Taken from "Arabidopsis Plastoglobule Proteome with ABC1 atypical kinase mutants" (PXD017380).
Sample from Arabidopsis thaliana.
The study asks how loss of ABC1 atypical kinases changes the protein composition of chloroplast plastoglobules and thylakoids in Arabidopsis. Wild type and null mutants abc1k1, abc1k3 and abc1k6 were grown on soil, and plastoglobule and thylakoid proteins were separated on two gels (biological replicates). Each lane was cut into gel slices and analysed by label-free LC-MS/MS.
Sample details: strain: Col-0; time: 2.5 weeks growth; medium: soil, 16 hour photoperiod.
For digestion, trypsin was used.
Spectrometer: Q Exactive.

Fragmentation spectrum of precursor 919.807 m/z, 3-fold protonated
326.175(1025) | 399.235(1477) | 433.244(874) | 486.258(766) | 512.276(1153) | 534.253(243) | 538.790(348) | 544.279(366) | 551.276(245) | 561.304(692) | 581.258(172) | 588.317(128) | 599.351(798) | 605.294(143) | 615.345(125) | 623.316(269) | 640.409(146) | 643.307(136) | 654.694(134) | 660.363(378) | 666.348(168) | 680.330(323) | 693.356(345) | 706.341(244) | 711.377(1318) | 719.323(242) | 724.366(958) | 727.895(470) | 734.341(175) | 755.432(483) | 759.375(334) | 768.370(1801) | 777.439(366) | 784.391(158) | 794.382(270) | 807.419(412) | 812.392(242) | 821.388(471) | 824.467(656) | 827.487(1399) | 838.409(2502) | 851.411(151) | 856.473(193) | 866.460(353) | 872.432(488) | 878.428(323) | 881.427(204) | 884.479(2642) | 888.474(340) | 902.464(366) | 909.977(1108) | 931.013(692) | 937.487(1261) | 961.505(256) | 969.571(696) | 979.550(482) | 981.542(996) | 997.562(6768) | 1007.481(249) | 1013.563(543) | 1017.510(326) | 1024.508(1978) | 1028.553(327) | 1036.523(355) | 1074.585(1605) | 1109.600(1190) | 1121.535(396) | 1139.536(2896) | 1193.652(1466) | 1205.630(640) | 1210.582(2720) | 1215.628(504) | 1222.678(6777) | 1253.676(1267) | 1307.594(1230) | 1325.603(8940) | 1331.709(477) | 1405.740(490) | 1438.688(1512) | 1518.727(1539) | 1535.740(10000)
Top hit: DGLLIKDELPQPIDADSVNYQTANK
Est. probability: 99%
Lower-ranked matches: none
PTMs: none
Monoisotopic mass: 2756.3869 Da
Neutral mass: 2756.399 Da
Fragment matches:
433.244: y4
561.304: y5
724.366: y6
838.409: y7
937.487: y8
1024.508: y9
1139.536: y10
1210.582: y11
1325.603: y12
1438.688: y13
1535.740: y14
768.370: y14++
640.409: b6
755.432: b7
884.479: b8
997.562: b9
1222.678: b11
660.363: b12++
1017.510: b19++
544.279: y5-NH3
821.388: y7-NH3
1007.481: y9-NH3
1121.535: y10-H2O
1307.594: y12-H2O
1518.727: y14-NH3
759.375: y14-H2O++
866.460: b8-H2O
979.550: b9-H2O
1205.630: b11-NH3
902.464: b17-NH3++
969.571: a9
326.175: internal-PID
486.258: internal-IKDE